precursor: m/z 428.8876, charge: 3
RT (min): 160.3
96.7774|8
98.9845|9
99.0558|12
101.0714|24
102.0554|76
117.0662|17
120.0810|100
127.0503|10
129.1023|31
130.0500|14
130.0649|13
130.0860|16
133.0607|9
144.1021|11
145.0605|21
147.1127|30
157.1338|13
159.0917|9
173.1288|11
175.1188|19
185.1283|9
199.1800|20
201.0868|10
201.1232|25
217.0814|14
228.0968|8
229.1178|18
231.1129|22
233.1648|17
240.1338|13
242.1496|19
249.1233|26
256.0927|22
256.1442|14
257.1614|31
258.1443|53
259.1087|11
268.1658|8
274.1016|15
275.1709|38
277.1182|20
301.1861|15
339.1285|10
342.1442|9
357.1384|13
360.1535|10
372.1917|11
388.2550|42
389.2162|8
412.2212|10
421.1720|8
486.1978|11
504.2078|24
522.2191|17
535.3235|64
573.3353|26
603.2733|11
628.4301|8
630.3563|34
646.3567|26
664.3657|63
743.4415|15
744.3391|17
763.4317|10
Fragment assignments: 147.11 is y1, 275.17 is y2, 388.26 is y3, 535.32 is y4, 268.17 is y4^2, 664.37 is y5, 763.43 is y6, 145.06 is b2, 274.10 is b3, 421.17 is b4, 522.22 is b5, 129.10 is y1-H2O, 130.09 is y1-NH3, 257.16 is y2-H2O, 258.14 is y2-NH3, 646.36 is y5-H2O, 127.05 is b2-H2O, 256.09 is b3-H2O, 504.21 is b5-H2O, 603.27 is b6-H2O, 117.07 is a2, 173.13 is int(TV-CO), 201.12 is int(TV), 217.08 is int(SE), 229.12 is int(VE), 231.11 is int(FT-H2O), 242.15 is int(LQ), 249.12 is int(FT), 259.11 is int(EF-H2O), 277.12 is int(EF), 389.22 is int(FLQ), 101.07 is imm Q, 102.06 is imm E, 120.08 is imm F
Leading candidate: GSEFTVEFLQK (prob. 0.99)
Mods: none | Molecular formula: C59H89N13O19 | Calculated mass: 1283.6398 Da | Mass error: +0.9 ppm | Matched intensity: 70% | Cleavages seen: 9 of 10 | Observed mass: 1283.641 Da

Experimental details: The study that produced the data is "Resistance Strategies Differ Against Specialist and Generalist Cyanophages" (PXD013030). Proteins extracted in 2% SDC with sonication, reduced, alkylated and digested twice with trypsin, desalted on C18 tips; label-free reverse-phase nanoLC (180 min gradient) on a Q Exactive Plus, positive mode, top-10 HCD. The sample: organism: Synechococcus; treatment: cyanophage infection. Enzyme used for proteolysis: trypsin. Fragmented by HCD.